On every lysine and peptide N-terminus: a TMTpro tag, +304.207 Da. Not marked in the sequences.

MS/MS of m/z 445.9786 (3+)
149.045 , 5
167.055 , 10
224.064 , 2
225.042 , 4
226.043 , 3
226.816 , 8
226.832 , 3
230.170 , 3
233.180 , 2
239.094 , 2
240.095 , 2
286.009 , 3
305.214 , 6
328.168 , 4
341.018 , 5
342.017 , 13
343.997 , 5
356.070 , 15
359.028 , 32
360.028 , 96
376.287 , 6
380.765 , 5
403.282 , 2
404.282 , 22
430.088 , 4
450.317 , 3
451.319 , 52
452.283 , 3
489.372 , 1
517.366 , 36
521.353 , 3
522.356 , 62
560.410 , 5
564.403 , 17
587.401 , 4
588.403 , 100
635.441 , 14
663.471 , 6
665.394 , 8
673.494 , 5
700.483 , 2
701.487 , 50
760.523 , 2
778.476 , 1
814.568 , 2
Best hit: VLALLAK (confidence 0.98)
Matched intensity: 57%
Bonds covered: 6 of 6
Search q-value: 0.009
Protein: SigmaB regulation protein RsbU (B9G79_15580, A0A1Z3NBN1)
Protein positions: 138-144
Measured neutral mass: 1334.914 Da
Order taken from the database: none
Fragment annotation:
whole tag: 305.21
a1: 376.29
b1: 404.28
y1: 451.32
a2: 489.37
b2: 517.37
y2: 522.36
a3: 560.41
b3: 588.40
y3: 635.44
a4: 673.49
b4: 701.49
b5: 814.57

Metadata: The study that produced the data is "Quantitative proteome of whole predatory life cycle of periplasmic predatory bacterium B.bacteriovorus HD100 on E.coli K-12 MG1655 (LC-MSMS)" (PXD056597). The sample was taken from Bdellovibrio bacteriovorus HD100. Sample details: strain: HD100 and K-12 MG1655; material: cell pellet; genotype: wild type; medium: Ca/HEPES buffer. The protein sample was treated with trypsin for digestion. Instrument used: Orbitrap Fusion Lumos.